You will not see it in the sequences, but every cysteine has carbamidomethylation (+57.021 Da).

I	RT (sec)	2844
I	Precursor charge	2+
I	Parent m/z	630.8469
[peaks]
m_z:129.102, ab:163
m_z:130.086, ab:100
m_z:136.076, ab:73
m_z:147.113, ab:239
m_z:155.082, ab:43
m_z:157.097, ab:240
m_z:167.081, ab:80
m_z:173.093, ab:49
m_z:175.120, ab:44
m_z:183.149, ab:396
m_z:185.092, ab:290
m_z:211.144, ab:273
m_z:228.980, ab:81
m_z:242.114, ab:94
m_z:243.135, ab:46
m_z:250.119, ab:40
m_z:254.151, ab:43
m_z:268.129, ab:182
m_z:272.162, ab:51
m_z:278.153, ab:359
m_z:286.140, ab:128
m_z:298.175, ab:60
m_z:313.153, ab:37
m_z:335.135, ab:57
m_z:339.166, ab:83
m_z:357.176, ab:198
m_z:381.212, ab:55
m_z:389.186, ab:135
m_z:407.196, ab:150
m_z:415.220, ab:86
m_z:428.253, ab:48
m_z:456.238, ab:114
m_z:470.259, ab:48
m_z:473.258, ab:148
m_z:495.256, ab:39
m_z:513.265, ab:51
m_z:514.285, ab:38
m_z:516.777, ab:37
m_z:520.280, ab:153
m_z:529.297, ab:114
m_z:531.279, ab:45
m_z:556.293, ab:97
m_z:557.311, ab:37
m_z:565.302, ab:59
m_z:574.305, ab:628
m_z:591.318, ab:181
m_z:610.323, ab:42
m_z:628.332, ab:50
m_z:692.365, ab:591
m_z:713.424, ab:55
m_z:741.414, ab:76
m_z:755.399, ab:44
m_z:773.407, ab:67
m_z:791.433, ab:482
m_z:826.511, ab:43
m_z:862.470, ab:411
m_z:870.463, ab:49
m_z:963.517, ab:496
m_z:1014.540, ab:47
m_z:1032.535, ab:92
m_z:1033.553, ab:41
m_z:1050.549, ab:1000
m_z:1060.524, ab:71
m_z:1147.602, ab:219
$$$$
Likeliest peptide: LPSTAVTALEMK (confident, 99%)
Mods: none
Chemical formula: C55H97N13O18S
Monoisotopic mass: 1259.6795 Da
Precursor mass error: -0.2 ppm
Share of listed intensity explained: 84%
Bonds covered: 11 of 11
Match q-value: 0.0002
Labelled peaks:
y1 +K: 147.113
y2 +M: 278.153
y3 +E: 407.196
y4 +L: 520.280
y5 +A: 591.318
y6 +T: 692.365
y7 +V: 791.433
y8 +A: 862.470
y9 +T: 963.517
y10 +S: 1050.549
y11 +P: 1147.602
y11²⁺: 574.305
b2 +LP: 211.144
b3 +S: 298.175
b5 +TA: 470.259
b8 +VTA: 741.414
y1-H2O: 129.102
y1-NH3: 130.086
y3-H2O: 389.186
y9-H2O²⁺: 473.258
y10-H2O: 1032.535
y10-H2O²⁺: 516.777
y11-H2O²⁺: 565.302
b4-H2O: 381.212
a2: 183.149
a8: 713.424
internal TA-H2O: 155.082
internal PS-CO: 157.097
internal PS-H2O: 167.081
internal TA: 173.093
internal PS: 185.092
internal LE: 243.135
internal TAV-H2O: 254.151
internal PST-H2O: 268.129
internal TAV: 272.162
internal PST: 286.140
internal PSTA: 357.176
internal TALE: 415.220

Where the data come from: The sample: organism: Metallosphaera javensis and Candidatus Micrarchaeota ARM-1; material: whole cells; treatment: co-culture with symbiont ARM-1. The sample was digested using trypsin. Spectra were acquired by HCD fragmentation; the instrument was Orbitrap Exploris 480.